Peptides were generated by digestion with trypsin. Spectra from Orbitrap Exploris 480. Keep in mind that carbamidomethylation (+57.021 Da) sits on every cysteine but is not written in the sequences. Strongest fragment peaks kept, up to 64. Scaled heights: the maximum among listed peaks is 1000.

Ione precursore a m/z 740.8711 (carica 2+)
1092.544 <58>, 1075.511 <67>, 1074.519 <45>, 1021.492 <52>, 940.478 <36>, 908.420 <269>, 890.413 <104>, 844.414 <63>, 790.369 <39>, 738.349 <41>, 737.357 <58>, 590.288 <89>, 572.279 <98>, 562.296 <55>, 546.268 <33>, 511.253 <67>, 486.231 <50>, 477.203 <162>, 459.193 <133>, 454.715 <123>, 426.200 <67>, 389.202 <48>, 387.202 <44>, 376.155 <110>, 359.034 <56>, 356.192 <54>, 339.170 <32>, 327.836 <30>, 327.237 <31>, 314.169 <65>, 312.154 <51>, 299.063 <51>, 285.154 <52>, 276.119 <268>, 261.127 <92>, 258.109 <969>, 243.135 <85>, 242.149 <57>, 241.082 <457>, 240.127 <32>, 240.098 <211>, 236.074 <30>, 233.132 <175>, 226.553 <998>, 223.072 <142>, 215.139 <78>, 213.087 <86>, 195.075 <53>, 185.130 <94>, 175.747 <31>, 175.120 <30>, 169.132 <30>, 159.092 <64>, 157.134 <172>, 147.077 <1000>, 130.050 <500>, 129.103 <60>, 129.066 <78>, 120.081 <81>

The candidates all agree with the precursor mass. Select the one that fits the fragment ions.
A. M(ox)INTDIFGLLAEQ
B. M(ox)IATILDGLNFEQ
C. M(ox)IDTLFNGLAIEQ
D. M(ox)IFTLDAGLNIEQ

Answer: C (M(ox)IDTLFNGLAIEQ).

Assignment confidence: very high, 99%
Explained peaks:
- 147.077: y1
- 258.109: y2-H2O
- 130.050: y1-NH3
- 908.420: b8
- 276.119: y2
- 233.132: a2
- 157.134: internal LA-CO
- 477.203: b4
- 459.193: b4-H2O
- 376.155: b3
- 890.413: b8-H2O
- 572.279: b5-H2O
- 185.130: internal LA
- 261.127: b2
- 590.288: b5
- 243.135: internal IE
- 120.081: F immonium
- 129.066: y1-H2O
- 215.139: internal TL
- 1075.511: b10-NH3
- 314.169: internal AIE
- 737.357: b6
- 1092.544: b10
- 242.149: internal GLA
- 356.192: internal NGLA
- 285.154: internal NGL
- 1021.492: b9
- 312.154: b3-CH4SO
- 389.202: y3
- 1074.519: b10-H2O